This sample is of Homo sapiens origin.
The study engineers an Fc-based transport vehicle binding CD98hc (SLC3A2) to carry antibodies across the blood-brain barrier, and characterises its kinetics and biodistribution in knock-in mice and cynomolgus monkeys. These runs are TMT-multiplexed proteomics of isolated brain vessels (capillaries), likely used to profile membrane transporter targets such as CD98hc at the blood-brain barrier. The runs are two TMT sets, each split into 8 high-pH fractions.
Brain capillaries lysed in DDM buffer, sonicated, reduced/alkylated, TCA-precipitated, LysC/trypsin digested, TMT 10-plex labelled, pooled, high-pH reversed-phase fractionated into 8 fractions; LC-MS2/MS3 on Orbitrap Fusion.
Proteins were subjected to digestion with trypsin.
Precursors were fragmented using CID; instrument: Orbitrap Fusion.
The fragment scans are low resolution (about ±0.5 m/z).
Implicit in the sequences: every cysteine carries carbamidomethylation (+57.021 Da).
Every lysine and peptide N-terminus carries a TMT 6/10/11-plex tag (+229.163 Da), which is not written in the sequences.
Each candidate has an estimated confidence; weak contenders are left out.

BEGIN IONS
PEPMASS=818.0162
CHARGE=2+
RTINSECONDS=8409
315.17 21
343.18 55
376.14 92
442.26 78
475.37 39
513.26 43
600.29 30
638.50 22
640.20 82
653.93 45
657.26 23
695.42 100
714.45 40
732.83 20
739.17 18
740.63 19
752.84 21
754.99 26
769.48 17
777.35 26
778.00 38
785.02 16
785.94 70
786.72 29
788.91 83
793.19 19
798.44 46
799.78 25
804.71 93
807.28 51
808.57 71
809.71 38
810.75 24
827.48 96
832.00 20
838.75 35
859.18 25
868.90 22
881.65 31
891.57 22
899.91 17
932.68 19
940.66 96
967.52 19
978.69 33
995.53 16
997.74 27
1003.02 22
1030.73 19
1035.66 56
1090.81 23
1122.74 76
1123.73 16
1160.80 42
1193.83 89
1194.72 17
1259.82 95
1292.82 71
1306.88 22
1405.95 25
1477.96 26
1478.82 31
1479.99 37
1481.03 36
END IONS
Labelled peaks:
m/z 475.37: y(2) +VK
m/z 638.50: y(3) +Y
m/z 695.42: y(4) +G
m/z 808.57: y(5) +I
m/z 978.69: y(7) +GI
m/z 1035.66: y(8) +G
m/z 1122.74: y(9) +S
m/z 1193.83: y(10) +A
m/z 1292.82: y(11) +V
m/z 343.18: b(1) +L
m/z 442.26: b(2) +V
m/z 513.26: b(3) +A
m/z 600.29: b(4) +S
m/z 714.45: b(6) +GG
m/z 827.48: b(7) +I
m/z 940.66: b(8) +I
m/z 997.74: b(9) +G
m/z 1160.80: b(10) +Y
m/z 1259.82: b(11) +V
m/z 315.17: a(1)
m/z 809.71: y(5) isotope
m/z 1123.73: y(9) isotope
m/z 1194.72: y(10) isotope
Putative peptide: LVASGGIIGYVK
Estimated confidence: 0.99
Molecular formula: C71[13C]8H133N15[15N]2O19; Bonds covered: 11 of 11; Protein: Transmembrane protein 14C (TMEM14C, Q9P0S9); Protein's organism: Homo sapiens; Neutral mass: 1634.018 Da; Specificity: one end was not made by the enzyme; Residues whose order the peaks leave open: none